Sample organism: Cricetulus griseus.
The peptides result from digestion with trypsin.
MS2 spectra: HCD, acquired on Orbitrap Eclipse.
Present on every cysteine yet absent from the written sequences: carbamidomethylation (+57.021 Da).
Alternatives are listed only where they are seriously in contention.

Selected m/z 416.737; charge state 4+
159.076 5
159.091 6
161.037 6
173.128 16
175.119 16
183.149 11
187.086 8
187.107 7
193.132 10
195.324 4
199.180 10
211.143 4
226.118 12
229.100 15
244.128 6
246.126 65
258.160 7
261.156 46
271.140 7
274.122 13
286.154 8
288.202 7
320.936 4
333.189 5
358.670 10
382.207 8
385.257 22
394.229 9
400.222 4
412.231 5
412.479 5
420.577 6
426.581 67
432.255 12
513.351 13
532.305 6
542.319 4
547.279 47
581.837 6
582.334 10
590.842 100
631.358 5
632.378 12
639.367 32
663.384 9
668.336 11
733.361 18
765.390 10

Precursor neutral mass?
With 1.00728 as the proton mass, (m/z − 1.00728) × 4 = 1662.919 Da.

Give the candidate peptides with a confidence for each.
- CILPPTRPTDKPLR - confident, 99%

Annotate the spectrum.
| m/z | ion |
|---|---|
| 175.119 | y1 |
| 288.202 | y2 |
| 385.257 | y3 |
| 193.132 | y3^2+ |
| 513.351 | y4 |
| 542.319 | y9^2+ |
| 590.842 | y10^2+ |
| 394.229 | y10^3+ |
| 639.367 | y11^2+ |
| 426.581 | y11^3+ |
| 274.122 | b2 |
| 581.837 | y10-H2O^2+ |
| 582.334 | y10-NH3^2+ |
| 246.126 | a2 |
| 412.231 | parent-H2O^4+ |
| 412.479 | parent-NH3^4+ |
| 183.149 | int(LP-CO) |
| 211.143 | int(LP) |
| 244.128 | int(DK) |
| 668.336 | int(PTRPTD) |

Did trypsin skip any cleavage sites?
Missed cleavages: none.